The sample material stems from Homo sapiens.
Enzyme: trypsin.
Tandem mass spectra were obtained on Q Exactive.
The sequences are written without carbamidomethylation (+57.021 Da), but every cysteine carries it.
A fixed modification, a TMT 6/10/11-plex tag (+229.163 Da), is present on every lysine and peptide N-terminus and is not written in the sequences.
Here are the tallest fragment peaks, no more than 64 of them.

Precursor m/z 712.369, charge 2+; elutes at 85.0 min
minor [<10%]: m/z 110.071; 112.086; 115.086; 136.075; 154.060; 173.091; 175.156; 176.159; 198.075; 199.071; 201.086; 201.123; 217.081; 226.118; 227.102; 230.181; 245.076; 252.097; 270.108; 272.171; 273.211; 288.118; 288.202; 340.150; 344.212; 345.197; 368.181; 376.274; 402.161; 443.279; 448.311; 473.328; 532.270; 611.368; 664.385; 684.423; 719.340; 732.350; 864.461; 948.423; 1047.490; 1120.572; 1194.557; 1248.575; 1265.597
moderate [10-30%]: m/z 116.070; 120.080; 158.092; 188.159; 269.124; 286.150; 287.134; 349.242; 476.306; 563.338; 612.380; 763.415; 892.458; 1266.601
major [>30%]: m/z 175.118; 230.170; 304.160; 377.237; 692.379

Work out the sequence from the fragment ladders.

Taking the precursor at m/z 712.369 with its charge of 2+, we get a neutral mass of 1422.723 Da.

y series (read from the C-terminus; start 19.018, water plus a proton):
y1 175.118: +156.100 = R
y2 304.160: +129.042 = E
y4 532.270: +228.110 = a gap that may be D + L/I, or E + V, or M + P (this step gives no order)
y6 732.350: +200.080 = a gap that may be A + E (this step gives no order)
y8 948.423: +216.073 = a gap that may be D + T, or E + S (this step gives no order)
y9 1047.490: +99.067 = V
The whole peptide (MH+) lies 376.24 above the last y ion, matching F with the terminal +229.16

The b ladder begins at 1.007 (a proton) and is read from the N-terminus:
b1 377.237: +376.230 = F with the terminal +229.16
b2 476.306: +99.069 = V
b3 563.338: +87.032 = S
b4 692.379: +129.041 = E
b5 763.415: +71.036 = A
b6 892.458: +129.043 = E
b8 1120.572: +228.114 = a gap that may be D + L/I, or E + V (this step gives no order)
Gap from the last b ion to MH+ - H2O: 285.15 = a gap that may be E + R, or V + W (this step gives no order)

From these steps alone: FVSEAE[228.114]ER.

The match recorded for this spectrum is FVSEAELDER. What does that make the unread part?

LD weighs 228.111, for the gap of 228.114.
Whole peptide: calculated 1422.719 Da, measured 1422.723.

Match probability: 0.99
Labelled peaks: 112.086 immonium R-NH3 | 120.080 immonium F | 158.092 y1-NH3 | 173.091 internal EA-CO | 175.118 y1 | 199.071 internal SE-H2O | 201.086 internal EA | 217.081 internal SE | 230.170 tag ion | 245.076 internal DE | 270.108 internal SEA-H2O | 286.150 y2-H2O | 287.134 y2-NH3 | 288.118 internal SEA | 304.160 y2 | 349.242 a1 | 377.237 b1 | 402.161 y3-NH3 | 448.311 a2 | 476.306 b2 | 532.270 y4 | 563.338 b3 | 664.385 a4 | 692.379 b4 | 732.350 y6 | 763.415 b5 | 864.461 a6 | 892.458 b6 | 948.423 y8 | 1047.490 y9 | 1120.572 b8